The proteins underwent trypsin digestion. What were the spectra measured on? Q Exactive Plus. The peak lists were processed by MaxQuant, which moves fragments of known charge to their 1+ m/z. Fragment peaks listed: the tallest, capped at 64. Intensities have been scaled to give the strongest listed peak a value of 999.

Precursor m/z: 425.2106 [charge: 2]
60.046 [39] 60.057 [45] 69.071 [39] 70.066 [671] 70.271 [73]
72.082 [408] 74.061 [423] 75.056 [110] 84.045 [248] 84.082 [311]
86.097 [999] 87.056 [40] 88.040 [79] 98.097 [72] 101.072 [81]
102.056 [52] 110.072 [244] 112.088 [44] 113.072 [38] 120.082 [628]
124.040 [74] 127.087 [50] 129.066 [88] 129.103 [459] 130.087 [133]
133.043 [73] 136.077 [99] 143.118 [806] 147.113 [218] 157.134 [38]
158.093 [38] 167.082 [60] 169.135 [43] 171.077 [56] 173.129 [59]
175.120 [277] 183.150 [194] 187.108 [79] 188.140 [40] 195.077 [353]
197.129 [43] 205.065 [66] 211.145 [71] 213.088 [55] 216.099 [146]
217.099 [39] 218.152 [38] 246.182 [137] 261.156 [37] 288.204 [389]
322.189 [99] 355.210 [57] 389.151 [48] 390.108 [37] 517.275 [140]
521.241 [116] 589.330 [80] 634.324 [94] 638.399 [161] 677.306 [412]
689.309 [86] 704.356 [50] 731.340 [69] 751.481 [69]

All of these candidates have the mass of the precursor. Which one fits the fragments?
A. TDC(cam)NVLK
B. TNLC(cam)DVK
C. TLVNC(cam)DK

Result: B, TNLC(cam)DVK.

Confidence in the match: good
Ions assigned: 72.082 is V immonium; 74.061 is a1; 84.082 is K-NH3 immonium; 86.097 is L/I immonium; 87.056 is N immonium; 88.040 is D immonium; 129.103 is y1-H2O; 130.087 is y1-NH3; 133.043 is C(cam) immonium; 147.113 is y1; 216.099 is b2; 246.182 is y2; 389.151 is internal LC(cam)D; 521.241 is y4; 634.324 is y5; 731.340 is y6-NH3